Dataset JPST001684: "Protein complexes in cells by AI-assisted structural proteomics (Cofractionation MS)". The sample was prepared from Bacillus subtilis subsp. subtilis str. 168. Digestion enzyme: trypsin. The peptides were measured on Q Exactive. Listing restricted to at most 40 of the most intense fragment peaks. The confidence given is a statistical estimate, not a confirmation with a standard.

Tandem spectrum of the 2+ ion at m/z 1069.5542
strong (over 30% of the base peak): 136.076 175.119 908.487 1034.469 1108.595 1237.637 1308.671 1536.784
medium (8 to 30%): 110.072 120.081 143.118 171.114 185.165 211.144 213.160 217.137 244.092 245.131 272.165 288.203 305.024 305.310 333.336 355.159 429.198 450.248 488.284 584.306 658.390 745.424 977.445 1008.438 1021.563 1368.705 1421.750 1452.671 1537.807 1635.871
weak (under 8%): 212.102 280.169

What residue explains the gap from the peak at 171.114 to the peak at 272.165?
The residue matching the gap of 101.051 is threonine (T), residue mass 101.048.

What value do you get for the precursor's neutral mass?
2137.094 Da, which is the difference m/z − 1.00728 multiplied by 2.

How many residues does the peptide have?
A total of 21 residues.

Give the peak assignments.
175.119 [y1] | 288.203 [y2] | 488.284 [y4] | 658.390 [y6] | 745.424 [y7] | 908.487 [y8] | 1021.563 [y9] | 1108.595 [y10] | 1237.637 [y11] | 1308.671 [y12] | 1421.750 [y13] | 1536.784 [y14] | 1635.871 [y15] | 171.114 [b2] | 272.165 [b3] | 584.306 [b7-H2O] | 143.118 [a2] | 429.198 [DIAE internal] | 136.076 [imm Y]

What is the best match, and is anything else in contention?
{"IGTSGSVDIAESIYSGLAELR": 0.99}

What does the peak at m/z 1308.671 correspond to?
The peak at m/z 1308.671 comes from y12, that is, the last 12 residues (AESIYSGLAELR), charge 1+.

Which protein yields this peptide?
UPF0340 protein YwlG (ywlG, P39157), residues 41 to 61.